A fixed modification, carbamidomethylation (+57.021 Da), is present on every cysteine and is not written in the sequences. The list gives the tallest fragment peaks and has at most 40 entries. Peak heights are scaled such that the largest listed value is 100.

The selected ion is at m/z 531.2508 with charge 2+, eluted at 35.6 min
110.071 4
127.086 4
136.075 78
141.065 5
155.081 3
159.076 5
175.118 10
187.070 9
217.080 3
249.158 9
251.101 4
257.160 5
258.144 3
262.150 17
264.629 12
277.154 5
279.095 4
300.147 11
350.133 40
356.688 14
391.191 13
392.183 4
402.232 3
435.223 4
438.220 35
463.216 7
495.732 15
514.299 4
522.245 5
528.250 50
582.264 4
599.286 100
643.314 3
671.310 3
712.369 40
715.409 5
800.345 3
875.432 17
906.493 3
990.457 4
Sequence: ADYLAHESR (99%)
PTMs: none
Mass error: -6.3 ppm
Intensity explained: 93%
Bonds covered: 8 of 8
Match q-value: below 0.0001
Protein: Coatomer subunit epsilon (COPE, O14579)
Location: 88-96
Species: Homo sapiens
Measured neutral mass: 1060.487 Da
Specificity: one end was not made by the enzyme
Annotated peaks:
  175.118 y1 +R
  262.150 y2 +S
  391.191 y3 +E
  528.250 y4 +H
  264.629 y4++
  599.286 y5 +A
  300.147 y5++
  712.369 y6 +L
  356.688 y6++
  875.432 y7 +Y
  438.220 y7++
  990.457 y8 +D
  495.732 y8++
  187.070 b2 +AD
  350.133 b3 +Y
  463.216 b4 +L
  671.310 b6 +AH
  800.345 b7 +E
  582.264 y5-NH3
  159.076 a2
  435.223 a4
  643.314 a6
  522.245 parent-H2O++
  217.080 int(ES)
  249.158 int(YL-CO)
  251.101 int(DY-CO)
  277.154 int(YL)
  279.095 int(DY)
  110.071 imm H
  136.075 imm Y

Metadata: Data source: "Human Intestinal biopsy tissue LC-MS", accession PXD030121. In terms of species, the sample is from Homo sapiens. Recorded for this sample: material: colon biopsy tissue; clinical group: severe ulcerative colitis; treatment: none (no infliximab history). Protein cleavage by trypsin. Instrument and fragmentation method: Orbitrap Exploris 480, HCD.